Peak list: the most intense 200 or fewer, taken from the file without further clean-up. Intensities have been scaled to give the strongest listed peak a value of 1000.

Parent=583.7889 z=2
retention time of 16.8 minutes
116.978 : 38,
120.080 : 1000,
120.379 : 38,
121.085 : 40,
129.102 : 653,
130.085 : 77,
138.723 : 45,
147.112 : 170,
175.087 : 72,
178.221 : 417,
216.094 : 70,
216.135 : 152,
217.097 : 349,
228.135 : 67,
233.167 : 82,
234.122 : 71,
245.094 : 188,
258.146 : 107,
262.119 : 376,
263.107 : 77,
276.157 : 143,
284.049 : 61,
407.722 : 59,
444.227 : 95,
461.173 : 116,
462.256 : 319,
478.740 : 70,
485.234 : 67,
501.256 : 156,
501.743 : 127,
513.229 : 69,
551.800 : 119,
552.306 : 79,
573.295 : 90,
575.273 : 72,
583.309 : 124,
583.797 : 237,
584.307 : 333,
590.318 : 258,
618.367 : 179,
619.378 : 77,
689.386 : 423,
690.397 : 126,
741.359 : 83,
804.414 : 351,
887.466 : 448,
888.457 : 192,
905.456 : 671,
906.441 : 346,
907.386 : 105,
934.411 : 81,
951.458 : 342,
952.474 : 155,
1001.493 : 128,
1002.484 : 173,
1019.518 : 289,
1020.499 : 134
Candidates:
1. FNTDVQSVEK | 99%
PTMs: none | Chemical formula: C50H79N13O19 | Theoretical neutral mass: 1165.5615 Da | Error: +1.5 ppm | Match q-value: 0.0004 | Protein: Glutathione reductase (GR, M1RGU0) | Location: 305-314
Fragment ions: 120.080 -> Imm-F; 121.085 -> Imm-F iso1; 129.102 -> y1-H2O; 130.085 -> y1-NH3; 147.112 -> y1; 228.135 -> internal VQ; 234.122 -> a2; 245.094 -> b2-NH3; 258.146 -> y2-H2O; 262.119 -> b2; 276.157 -> y2; 444.227 -> y8-H2O++; 461.173 -> b4-NH3; 462.256 -> y4; 501.256 -> y9-H2O++; 501.743 -> y9-NH3++; 573.295 -> y5-NH3; 575.273 -> p-NH3++; 590.318 -> y5; 689.386 -> y6; 804.414 -> y7; 905.456 -> y8; 1001.493 -> y9-H2O; 1002.484 -> y9-NH3; 1019.518 -> y9

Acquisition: The specimen is from Pyropia haitanensis. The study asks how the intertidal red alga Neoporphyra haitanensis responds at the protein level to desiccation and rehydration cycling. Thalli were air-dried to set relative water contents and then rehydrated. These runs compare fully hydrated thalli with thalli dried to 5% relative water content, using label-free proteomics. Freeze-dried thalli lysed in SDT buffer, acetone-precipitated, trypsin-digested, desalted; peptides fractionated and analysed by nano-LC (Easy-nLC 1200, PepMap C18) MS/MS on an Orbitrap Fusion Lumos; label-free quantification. Experimental condition: material: thalli; treatment: hydrated (control). enzyme=trypsin. Precursors were fragmented using HCD; instrument: Orbitrap Fusion Lumos.